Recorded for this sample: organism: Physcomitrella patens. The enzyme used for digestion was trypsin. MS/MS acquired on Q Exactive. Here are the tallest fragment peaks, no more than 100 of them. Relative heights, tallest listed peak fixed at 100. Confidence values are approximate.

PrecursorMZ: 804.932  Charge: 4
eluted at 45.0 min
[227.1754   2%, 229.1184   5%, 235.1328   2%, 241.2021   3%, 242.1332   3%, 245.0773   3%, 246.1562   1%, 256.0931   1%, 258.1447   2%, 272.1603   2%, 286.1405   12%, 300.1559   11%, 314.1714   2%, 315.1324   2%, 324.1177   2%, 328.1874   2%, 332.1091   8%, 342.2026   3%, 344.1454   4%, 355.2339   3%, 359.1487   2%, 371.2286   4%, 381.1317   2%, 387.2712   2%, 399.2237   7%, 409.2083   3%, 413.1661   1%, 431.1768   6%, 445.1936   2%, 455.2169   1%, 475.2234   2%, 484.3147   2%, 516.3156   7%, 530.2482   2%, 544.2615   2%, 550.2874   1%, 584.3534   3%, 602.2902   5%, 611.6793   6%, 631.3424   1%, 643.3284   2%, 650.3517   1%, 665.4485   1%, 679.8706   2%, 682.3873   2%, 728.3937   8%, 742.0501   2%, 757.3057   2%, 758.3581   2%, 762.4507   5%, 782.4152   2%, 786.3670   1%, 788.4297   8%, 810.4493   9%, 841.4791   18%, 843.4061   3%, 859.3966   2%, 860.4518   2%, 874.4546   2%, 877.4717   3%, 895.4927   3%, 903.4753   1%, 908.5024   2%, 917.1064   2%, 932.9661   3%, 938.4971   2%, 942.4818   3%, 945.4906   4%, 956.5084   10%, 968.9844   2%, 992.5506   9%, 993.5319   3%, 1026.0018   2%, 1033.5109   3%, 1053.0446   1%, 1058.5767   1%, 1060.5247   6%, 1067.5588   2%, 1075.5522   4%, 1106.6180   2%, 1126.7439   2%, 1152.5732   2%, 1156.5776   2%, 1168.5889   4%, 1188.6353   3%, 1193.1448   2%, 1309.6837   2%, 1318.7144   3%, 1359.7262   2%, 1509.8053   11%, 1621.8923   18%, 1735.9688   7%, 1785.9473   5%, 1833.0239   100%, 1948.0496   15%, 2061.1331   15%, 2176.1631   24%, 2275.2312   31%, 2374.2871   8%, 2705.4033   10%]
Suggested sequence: IGEVLSDEVVDLDPILGRKPDDLPDEIVR (confident)
Modified residues: none; Monoisotopic mass: 3215.6925 Da; Explained intensity: 68%; Protein match: Sigma 54 modulation/S30EA ribosomal protein C-terminal domain-containing protein (LOC112295268, A0A2K1J211); Position in protein: 203-231
What each peak is: 1833.0239 [y16] | 2275.2312 [y20] | 2176.1631 [y19] | 841.4791 [y7] | 2061.1331 [y18] | 1948.0496 [y17] | 286.1405 [GEV internal] | 300.1559 [b3] | 1509.8053 [y13] | 2705.4033 [y24] | 956.5084 [y8] | 2374.2871 [y21] | 332.1091 [SDE internal] | 728.3937 [y6] | 516.3156 [y4] | 399.2237 [b4] | 1735.9688 [y15] | 611.6793 [y16³⁺] | 431.1768 [SDEV internal] | 229.1184 [EV internal] | 344.1454 [DEV internal] | 371.2286 [a4] | 1168.5889 [y10] | 942.4818 [b9] | 245.0773 [DE internal] | 843.4061 [b8] | 342.2026 [EVL internal] | 314.1714 [VVD internal] | 445.1936 [LSDE internal] | 1309.6837 [y23²⁺] | 1156.5776 [b11] | 272.1603 [a3] | 908.5024 [y16-NH3²⁺] | 387.2712 [y3] | 328.1874 [EVV internal] | 938.4971 [y8-H2O] | 227.1754 [IL internal] | 631.3424 [y5] | 455.2169 [LPDE internal] | 665.4485 [PILGRK internal]